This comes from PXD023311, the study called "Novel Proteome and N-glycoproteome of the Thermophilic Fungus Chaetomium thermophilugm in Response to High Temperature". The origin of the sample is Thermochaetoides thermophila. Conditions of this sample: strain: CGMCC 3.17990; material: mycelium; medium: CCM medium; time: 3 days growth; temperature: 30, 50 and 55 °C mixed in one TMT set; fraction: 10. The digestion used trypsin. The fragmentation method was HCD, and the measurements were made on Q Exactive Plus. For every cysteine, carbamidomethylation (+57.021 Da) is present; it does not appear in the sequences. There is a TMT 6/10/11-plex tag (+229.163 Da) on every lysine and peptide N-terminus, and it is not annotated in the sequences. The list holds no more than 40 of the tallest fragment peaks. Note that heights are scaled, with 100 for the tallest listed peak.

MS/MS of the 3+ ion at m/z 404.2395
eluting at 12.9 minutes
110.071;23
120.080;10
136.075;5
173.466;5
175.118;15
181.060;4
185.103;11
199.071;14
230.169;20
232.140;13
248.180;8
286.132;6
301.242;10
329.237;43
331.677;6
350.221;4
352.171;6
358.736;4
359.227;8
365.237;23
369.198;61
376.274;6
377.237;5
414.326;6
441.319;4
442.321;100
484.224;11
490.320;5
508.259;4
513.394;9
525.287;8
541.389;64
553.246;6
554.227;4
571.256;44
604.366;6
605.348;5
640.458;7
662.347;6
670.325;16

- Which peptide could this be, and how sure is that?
    VLVVSDHGR (prob. 99%)

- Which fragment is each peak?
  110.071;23 [Imm-H]
120.080;10 [unassigned]
136.075;5 [unassigned]
173.466;5 [unassigned]
175.118;15 [y_1]
181.060;4 [unassigned]
185.103;11 [y_3(2+)]
199.071;14 [unassigned]
230.169;20 [cleaved tag]
232.140;13 [y_2]
248.180;8 [unassigned]
286.132;6 [y_5(2+)]
301.242;10 [a_1]
329.237;43 [b_1]
331.677;6 [unassigned]
350.221;4 [unassigned]
352.171;6 [y_3-NH3]
358.736;4 [unassigned]
359.227;8 [unassigned]
365.237;23 [unassigned]
369.198;61 [y_3]
376.274;6 [unassigned]
377.237;5 [unassigned]
414.326;6 [a_2]
441.319;4 [unassigned]
442.321;100 [b_2]
484.224;11 [y_4]
490.320;5 [unassigned]
508.259;4 [unassigned]
513.394;9 [a_3]
525.287;8 [unassigned]
541.389;64 [b_3]
553.246;6 [y_5-H2O]
554.227;4 [y_5-NH3]
571.256;44 [y_5]
604.366;6 [unassigned]
605.348;5 [unassigned]
640.458;7 [b_4]
662.347;6 [unassigned]
670.325;16 [y_6]

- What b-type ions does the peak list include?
  b1, b2, b3 and b4.

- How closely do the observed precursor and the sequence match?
  Taking 404.2417 as the calculated m/z, the error equals -5.4 ppm.

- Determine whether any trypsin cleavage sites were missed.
  Zero.